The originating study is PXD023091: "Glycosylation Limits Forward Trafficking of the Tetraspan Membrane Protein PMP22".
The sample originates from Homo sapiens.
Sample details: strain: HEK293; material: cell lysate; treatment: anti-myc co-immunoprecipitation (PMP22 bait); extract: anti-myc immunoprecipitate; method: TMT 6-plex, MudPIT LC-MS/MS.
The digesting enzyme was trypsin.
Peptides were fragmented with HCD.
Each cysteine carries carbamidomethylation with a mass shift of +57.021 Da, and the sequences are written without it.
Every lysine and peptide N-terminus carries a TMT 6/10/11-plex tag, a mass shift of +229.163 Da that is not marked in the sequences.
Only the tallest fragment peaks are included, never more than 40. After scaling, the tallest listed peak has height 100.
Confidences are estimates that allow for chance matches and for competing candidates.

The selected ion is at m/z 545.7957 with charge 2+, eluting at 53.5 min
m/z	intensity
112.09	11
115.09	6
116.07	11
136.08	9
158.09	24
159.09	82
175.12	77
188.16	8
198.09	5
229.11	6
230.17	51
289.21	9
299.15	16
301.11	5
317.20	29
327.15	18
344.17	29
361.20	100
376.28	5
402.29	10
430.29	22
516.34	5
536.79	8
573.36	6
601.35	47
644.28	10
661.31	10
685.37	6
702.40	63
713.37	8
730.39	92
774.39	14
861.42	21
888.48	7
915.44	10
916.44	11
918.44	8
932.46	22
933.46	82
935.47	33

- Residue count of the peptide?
  7 amino acid residues.

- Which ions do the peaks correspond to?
  - y1 +R, 175.12
- y2 +W, 361.20
- y5 +NGE, 661.31
- y6 +L, 774.39
- b1 +S, 317.20
- b2 +L, 430.29
- b4 +NG, 601.35
- b5 +E, 730.39
- y1-NH3, 158.09
- y2-NH3, 344.17
- y5-NH3, 644.28
- b5-NH3, 713.37
- a1, 289.21
- a2, 402.29
- a3, 516.34
- a4, 573.36
- a5, 702.40
- p-H2O²⁺, 536.79
- int(NGE), 301.11
- imm. R-NH3, 112.09
- imm. W, 159.09
- tag ion, 230.17

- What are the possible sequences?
  SLNGEWR
Reliability: 98%